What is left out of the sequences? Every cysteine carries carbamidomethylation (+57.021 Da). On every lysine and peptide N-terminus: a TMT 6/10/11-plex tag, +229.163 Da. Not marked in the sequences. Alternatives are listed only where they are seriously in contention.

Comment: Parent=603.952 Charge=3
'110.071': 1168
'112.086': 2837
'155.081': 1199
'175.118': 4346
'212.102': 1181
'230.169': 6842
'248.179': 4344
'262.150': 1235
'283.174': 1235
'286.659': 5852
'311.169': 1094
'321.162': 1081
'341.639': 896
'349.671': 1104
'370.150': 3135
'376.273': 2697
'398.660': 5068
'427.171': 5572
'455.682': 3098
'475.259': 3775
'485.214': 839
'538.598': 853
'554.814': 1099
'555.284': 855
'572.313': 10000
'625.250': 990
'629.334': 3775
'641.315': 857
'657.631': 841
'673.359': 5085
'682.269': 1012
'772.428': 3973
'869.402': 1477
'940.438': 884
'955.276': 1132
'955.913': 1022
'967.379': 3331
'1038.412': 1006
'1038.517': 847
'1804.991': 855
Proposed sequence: GS(+79.97)GGGGGGGGGAVTPGGVSR
Confidence in the match: 99%
Elemental formula: C66[13C]4H118N24[15N]O29P; Monoisotopic mass: 1808.8369 Da; Share of listed intensity explained: 59%; Bond coverage: 9 of 19; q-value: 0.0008; Source protein: Right handed beta helix domain-containing protein (CHLRE_12g552050v5, A0A2K3D641); Protein positions: 702-721; Organism: Chlamydomonas reinhardtii; Precursor neutral mass: 1808.834 Da
What each peak is:
'110.071': 1168 [?]
'112.086': 2837 [immonium R-NH3]
'155.081': 1199 [internal PG]
'175.118': 4346 [y1]
'212.102': 1181 [internal PGG]
'230.169': 6842 [whole tag]
'248.179': 4344 [?]
'262.150': 1235 [y2]
'283.174': 1235 [?]
'286.659': 5852 [y6²⁺]
'311.169': 1094 [internal PGGV]
'321.162': 1081 [?]
'341.639': 896 [?]
'349.671': 1104 [?]
'370.150': 3135 [?]
'376.273': 2697 [?]
'398.660': 5068 [?]
'427.171': 5572 [?]
'455.682': 3098 [?]
'475.259': 3775 [y5]
'485.214': 839 [?]
'538.598': 853 [?]
'554.814': 1099 [?]
'555.284': 855 [y6-NH3]
'572.313': 10000 [y6]
'625.250': 990 [b5]
'629.334': 3775 [?]
'641.315': 857 [b7-H3PO4]
'657.631': 841 [?]
'673.359': 5085 [y7]
'682.269': 1012 [b6]
'772.428': 3973 [y8]
'869.402': 1477 [b11-H3PO4]
'940.438': 884 [b12-H3PO4]
'955.276': 1132 [?]
'955.913': 1022 [?]
'967.379': 3331 [b11]
'1038.412': 1006 [b12]
'1038.517': 847 [?]
'1804.991': 855 [?]

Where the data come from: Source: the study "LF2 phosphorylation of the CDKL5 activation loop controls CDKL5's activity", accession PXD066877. The sample comes from Chlamydomonas reinhardtii. The protease used was trypsin. For these spectra the fragmentation method was HCD.